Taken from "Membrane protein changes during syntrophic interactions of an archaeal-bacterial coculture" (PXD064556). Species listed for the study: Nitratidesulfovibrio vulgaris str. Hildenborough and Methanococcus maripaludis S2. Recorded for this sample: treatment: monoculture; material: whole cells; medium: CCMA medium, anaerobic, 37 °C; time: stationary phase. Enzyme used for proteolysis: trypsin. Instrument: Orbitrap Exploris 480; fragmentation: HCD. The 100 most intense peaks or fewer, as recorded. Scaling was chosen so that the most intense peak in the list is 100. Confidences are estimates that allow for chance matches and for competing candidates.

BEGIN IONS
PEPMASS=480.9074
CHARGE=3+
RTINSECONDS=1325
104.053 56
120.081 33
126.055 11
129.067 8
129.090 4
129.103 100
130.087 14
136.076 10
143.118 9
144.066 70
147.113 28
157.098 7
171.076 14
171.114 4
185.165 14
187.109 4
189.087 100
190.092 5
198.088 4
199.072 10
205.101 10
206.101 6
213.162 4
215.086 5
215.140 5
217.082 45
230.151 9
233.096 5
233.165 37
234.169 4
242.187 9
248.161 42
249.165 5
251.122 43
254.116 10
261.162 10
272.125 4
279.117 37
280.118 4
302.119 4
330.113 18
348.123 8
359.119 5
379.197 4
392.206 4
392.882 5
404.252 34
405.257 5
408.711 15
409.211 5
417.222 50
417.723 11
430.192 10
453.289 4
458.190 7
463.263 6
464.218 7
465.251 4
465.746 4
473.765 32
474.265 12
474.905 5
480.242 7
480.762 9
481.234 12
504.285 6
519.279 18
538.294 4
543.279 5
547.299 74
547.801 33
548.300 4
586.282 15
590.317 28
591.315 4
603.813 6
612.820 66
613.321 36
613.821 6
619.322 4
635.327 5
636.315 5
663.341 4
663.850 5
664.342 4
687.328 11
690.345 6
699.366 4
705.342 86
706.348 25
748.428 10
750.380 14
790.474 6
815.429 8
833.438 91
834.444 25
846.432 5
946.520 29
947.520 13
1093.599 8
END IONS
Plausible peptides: {"DTMFIKDADGVTK": "99%"}
Modifications: none; Mass error: +2.6 ppm; Matched intensity: 81%; Bonds covered: 11 of 12; Protein match: Phosphoenolpyruvate synthase (ppsA, Q6LY97); Organism: Methanococcus maripaludis; Precursor neutral mass: 1439.700 Da
Marked peaks:
- 189.087: a_2
- 129.103: y_1-H2O
- 833.438: y_8
- 705.342: y_7
- 547.299: y_10 2+
- 612.820: y_11 2+
- 104.053: Imm-M
- 417.222: y_8 2+
- 217.082: b_2
- 251.122: internal MF-CO
- 248.161: y_2
- 279.117: internal MF
- 233.165: internal FI-CO
- 613.321: y_11 2+ isotope
- 404.252: y_4
- 120.081: Imm-F
- 547.801: y_10 2+ isotope
- 473.765: y_9 2+
- 946.520: y_9
- 147.113: y_1
- 590.317: y_6
- 706.348: y_7 isotope
- 834.444: y_8 isotope
- 519.279: y_5
- 330.113: b_3-H2O
- 408.711: y_8-NH3 2+
- 130.087: y_1-NH3
- 947.520: y_9 isotope
- 474.265: y_9 2+ isotope
- 417.723: y_8 2+ isotope
- 687.328: y_7-H2O
- 199.072: b_2-H2O
- 205.101: internal TM-CO
- 430.192: internal KDAD
- 261.162: internal FI
- 242.187: internal IK
- 230.151: y_2-H2O
- 815.429: y_8-H2O
- 1093.599: y_10
- 348.123: b_3
- 157.098: internal GV
- 613.821: y_11 2+ 2nd isotope
- 603.813: y_11-H2O 2+
- 504.285: internal FIKD
- 233.096: internal TM
- 409.211: y_8-NH3 2+ isotope
- 190.092: a_2 isotope
- 405.257: y_4 isotope
- 215.086: internal TM-H2O
- 474.905: precursor-H2O 3+
- 359.119: internal DADG
- 249.165: y_2 isotope
- 280.118: internal MF isotope
- 591.315: y_6 isotope
- 272.125: internal DGV
- 548.300: y_10 2+ 2nd isotope
- 663.341: y_12 2+
- 234.169: internal FI-CO isotope
- 465.251: y_9-NH3 2+
- 538.294: y_10-H2O 2+